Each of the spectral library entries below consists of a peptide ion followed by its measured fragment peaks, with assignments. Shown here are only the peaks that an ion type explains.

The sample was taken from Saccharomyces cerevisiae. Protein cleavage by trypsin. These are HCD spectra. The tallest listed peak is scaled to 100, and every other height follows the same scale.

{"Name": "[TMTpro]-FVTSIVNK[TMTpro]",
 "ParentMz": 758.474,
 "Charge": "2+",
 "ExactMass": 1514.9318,
 "peaks": [[305.214, 59, "cleaved tag"], [424.287, 33, "a1"], [451.319, 61, "y1"], [452.282, 100, "b1"], [523.356, 14, "a2"], [551.351, 63, "b2"], [565.362, 73, "y2"], [652.399, 44, "b3"], [664.431, 78, "y3"], [711.435, 12, "a4"], [721.420, 27, "b4-H2O"], [739.430, 65, "b4"], [749.467, 10, "p-H2O²⁺"], [777.515, 23, "y4"], [824.520, 19, "a5"], [834.504, 41, "b5-H2O"], [852.514, 64, "b5"], [864.547, 34, "y5"], [951.582, 69, "b6"], [965.594, 57, "y6"], [1064.662, 36, "y7"], [1065.627, 35, "b7"]]}
Match probability: 99%

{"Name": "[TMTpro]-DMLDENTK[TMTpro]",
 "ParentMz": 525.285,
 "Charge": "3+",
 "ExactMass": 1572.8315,
 "peaks": [[217.082, 8, "internal-DE-CO"], [229.118, 6, "internal-LD"], [245.077, 12, "internal-DE"], [267.682, 5, "y2-H2O²⁺"], [305.214, 13, "cleaved tag"], [324.704, 9, "y3-H2O²⁺"], [325.196, 6, "y3-NH3²⁺"], [420.242, 60, "b1"], [451.320, 64, "y1"], [523.287, 11, "a2"], [534.357, 5, "y2-H2O"], [551.282, 100, "b2"], [552.368, 29, "y2"], [636.371, 11, "a3"], [648.400, 9, "y3-H2O"], [649.385, 17, "y3-NH3"], [664.366, 39, "b3"], [666.411, 15, "y3"], [777.441, 3, "y4-H2O"], [778.426, 5, "y4-NH3"], [779.393, 77, "b4"], [880.440, 5, "a5"], [893.453, 6, "y5-NH3"], [908.435, 24, "b5"], [1022.478, 6, "b6"]]}
Match probability: 99%

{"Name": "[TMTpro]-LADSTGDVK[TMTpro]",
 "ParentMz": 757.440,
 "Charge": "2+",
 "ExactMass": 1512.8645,
 "peaks": [[305.214, 20, "cleaved tag"], [390.303, 22, "a1"], [418.298, 39, "b1"], [451.319, 70, "y1"], [489.335, 25, "b2"], [550.388, 66, "y2"], [604.362, 49, "b3"], [648.391, 10, "y3-NH3"], [691.395, 19, "b4"], [722.436, 22, "y4"], [748.432, 10, "p-H2O²⁺"], [792.440, 19, "b5"], [823.483, 10, "y5"], [910.515, 58, "y6"], [964.488, 100, "b7"], [1025.544, 23, "y7"], [1063.558, 30, "b8"], [1096.577, 34, "y8"]]}
Match probability: 99%

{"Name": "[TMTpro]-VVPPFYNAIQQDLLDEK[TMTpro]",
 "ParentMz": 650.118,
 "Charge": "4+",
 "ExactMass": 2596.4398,
 "peaks": [[120.080, 6, "imm F"], [136.075, 23, "imm Y"], [201.123, 4, "internal-DL-CO"], [229.118, 5, "internal-DL"], [244.092, 7, "internal-QD"], [278.113, 9, "internal-YN"], [305.214, 6, "cleaved tag"], [349.150, 5, "internal-YNA"], [372.151, 9, "internal-QQD"], [376.288, 5, "a1"], [404.283, 26, "b1"], [451.320, 44, "y1"], [503.351, 100, "b2"], [562.352, 5, "y2-H2O"], [580.363, 24, "y2"], [619.287, 9, "internal-PPFYN"], [690.324, 8, "internal-PPFYNA"], [695.390, 47, "y3"], [808.475, 15, "y4"], [844.525, 29, "b5"], [1007.589, 5, "b6"], [1192.670, 5, "b8"]]}
Match probability: 99%